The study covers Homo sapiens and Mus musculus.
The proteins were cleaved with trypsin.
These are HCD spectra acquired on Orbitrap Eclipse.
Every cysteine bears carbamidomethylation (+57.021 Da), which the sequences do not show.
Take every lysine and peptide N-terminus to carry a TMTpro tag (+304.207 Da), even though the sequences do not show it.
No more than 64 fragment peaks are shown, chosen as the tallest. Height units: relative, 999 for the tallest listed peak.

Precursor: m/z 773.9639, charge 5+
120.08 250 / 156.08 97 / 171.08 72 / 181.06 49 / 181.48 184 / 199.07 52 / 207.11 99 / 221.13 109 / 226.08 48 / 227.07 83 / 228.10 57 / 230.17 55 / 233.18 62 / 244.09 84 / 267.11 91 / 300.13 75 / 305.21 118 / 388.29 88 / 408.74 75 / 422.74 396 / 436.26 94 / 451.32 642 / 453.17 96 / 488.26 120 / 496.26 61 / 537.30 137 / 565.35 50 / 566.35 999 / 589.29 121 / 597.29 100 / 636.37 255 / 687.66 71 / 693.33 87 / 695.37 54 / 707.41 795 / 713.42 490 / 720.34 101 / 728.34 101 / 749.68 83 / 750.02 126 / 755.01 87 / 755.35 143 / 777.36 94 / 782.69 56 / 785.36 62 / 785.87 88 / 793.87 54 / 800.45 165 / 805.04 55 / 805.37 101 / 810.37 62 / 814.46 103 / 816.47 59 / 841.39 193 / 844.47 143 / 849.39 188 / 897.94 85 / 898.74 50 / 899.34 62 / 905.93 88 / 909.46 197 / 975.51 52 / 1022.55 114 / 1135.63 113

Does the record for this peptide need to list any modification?
Affirmative: oxidation on M6.

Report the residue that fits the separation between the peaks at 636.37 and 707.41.
The peaks are 71.04 apart, matching alanine (A) with residue mass 71.04.

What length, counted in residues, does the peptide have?
Peptide length = 28 residues.

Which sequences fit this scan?
MTVAHM(ox)WFDNQIHEADTTEDQSGTSFDK
Reliability: 0.95
Close rivals: MTVAHMW(ox)FDNQIHEADTTEDQSGTSFDK [0.05]
Too few site-determining ions to place the modification firmly.

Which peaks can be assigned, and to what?
y1 = 451.32; y2 = 566.35; y3 = 713.42; y4 = 800.45; b1 = 436.26; b2 = 537.30; b3 = 636.37; b4 = 707.41; b5 = 844.47; b5 2+ = 422.74; b6 2+ = 496.26; b7 2+ = 589.29; b9 2+ = 720.34; b10 2+ = 777.36; b11 2+ = 841.39; b12 2+ = 897.94; b14 3+ = 687.66; b16 3+ = 749.68; a5 = 816.47; DQ internal = 244.09; HE internal = 267.11; HEAD internal = 453.17; immonium F = 120.08; whole tag = 305.21; b16 3+ iso1 = 750.02

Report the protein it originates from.
Sodium/potassium-transporting ATPase subunit alpha-3 (ATP1A3, P13637, Homo sapiens), residues 376 to 403; the same sequence is also encoded elsewhere (other genes: 1).

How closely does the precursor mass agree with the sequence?
Calculated m/z: 773.9644; error: -0.7 ppm.

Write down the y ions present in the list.
y1, y2, y3 and y4.